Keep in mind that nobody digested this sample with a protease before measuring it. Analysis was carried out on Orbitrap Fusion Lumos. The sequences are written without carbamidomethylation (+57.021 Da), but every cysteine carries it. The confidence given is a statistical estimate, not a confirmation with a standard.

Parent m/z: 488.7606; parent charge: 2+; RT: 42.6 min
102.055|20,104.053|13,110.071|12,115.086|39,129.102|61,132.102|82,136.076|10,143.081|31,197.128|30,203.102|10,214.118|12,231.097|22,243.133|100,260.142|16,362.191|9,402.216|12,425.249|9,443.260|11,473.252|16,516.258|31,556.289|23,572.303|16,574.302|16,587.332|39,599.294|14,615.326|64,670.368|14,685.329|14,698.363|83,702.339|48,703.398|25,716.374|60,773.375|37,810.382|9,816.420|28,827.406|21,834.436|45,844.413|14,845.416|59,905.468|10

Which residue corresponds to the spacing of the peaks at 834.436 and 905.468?
The gap amounts to 71.032; the matching residue is alanine (A) at residue mass 71.037.

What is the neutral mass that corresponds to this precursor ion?
Using (m/z − 1.00728) × 2, the mass is 975.507 Da.

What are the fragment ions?
- imm E, 102.055
- imm M, 104.053
- a2, 115.086
- y1, 132.102
- b2, 143.081
- TE-CO internal, 203.102
- NV internal, 214.118
- TE internal, 231.097
- y2-H2O, 243.133
- MK internal, 260.142
- y3, 362.191
- b4, 402.216
- KNVT internal, 443.260
- MKNV internal, 473.252
- b5, 516.258
- a6, 587.332
- b6, 615.326
- b7-H2O, 698.363
- y6, 703.398
- b7, 716.374
- y7-H2O, 816.420
- b8-H2O, 827.406
- y7, 834.436
- b8, 845.416
- y8, 905.468

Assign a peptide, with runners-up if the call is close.
AAMKNVTEL - secure

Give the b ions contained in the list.
b2, b4, b5, b6, b7 and b8.

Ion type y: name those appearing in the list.
y1, y3, y6, y7 and y8.